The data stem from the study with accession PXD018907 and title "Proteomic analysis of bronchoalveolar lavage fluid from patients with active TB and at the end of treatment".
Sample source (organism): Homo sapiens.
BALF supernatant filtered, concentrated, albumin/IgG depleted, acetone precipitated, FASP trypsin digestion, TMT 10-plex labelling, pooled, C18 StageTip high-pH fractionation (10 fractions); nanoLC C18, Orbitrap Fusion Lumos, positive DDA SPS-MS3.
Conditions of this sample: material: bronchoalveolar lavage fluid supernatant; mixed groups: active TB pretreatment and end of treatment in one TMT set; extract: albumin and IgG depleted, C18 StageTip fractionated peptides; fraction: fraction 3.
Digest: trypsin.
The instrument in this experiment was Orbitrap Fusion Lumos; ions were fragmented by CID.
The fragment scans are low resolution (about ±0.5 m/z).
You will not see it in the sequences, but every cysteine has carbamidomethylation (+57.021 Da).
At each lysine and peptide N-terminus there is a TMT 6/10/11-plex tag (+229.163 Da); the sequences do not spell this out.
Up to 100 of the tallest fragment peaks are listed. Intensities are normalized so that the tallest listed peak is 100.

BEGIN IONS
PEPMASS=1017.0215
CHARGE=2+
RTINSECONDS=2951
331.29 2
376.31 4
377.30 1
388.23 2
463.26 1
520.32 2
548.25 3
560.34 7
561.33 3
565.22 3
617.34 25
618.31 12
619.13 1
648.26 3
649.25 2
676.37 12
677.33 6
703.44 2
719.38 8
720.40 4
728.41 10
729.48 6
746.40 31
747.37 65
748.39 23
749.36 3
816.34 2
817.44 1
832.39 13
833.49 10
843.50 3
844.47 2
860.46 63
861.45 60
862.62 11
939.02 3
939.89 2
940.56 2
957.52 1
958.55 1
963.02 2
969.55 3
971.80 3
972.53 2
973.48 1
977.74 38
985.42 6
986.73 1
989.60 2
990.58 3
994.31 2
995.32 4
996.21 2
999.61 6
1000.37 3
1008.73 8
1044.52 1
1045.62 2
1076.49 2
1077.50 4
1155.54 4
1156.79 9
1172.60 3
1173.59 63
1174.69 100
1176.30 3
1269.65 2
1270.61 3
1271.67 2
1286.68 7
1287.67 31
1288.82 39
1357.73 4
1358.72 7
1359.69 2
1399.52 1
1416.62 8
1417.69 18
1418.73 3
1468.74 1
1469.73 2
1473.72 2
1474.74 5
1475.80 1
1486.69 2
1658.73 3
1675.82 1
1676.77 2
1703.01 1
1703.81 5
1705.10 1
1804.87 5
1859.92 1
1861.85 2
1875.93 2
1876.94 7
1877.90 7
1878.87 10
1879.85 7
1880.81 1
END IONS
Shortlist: {"TGCQALPSQDEGPSK": "99%"}
Modified residues: only the fixed ones
Molecular formula: C79[13C]8H143N21[15N]2O30S
Backbone bonds with an ion: 13 of 14
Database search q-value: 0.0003
Protein: Polymeric immunoglobulin receptor (PIGR, P01833)
Location: 501-515
Protein's organism: Homo sapiens
Observed mass: 2032.028 Da
Residues whose order the peaks leave open: P13-S14
Fragment annotation: 331.29 b(1), 376.31 y(1), 377.30 y(1) M+1, 388.23 b(2), 520.32 a(3), 548.25 b(3), 560.34 y(3), 561.33 y(3) M+1, 617.34 y(4), 618.31 y(4) M+1, 648.26 a(4), 676.37 b(4), 677.33 b(4) M+1, 719.38 a(5), 728.41 y(5)-H2O, 746.40 y(5), 747.37 b(5), 748.39 b(5) M+1, 832.39 a(6), 860.46 b(6), 957.52 b(7), 972.53 y(7)-NH3, 973.48 y(7)-NH3 M+1, 989.60 y(7), 1044.52 b(8), 1076.49 y(8), 1172.60 b(9), 1173.59 y(9), 1270.61 b(10)-NH3, 1271.67 b(10)-NH3 M+1, 1286.68 y(10), 1287.67 b(10), 1357.73 y(11), 1416.62 b(11), 1473.72 b(12)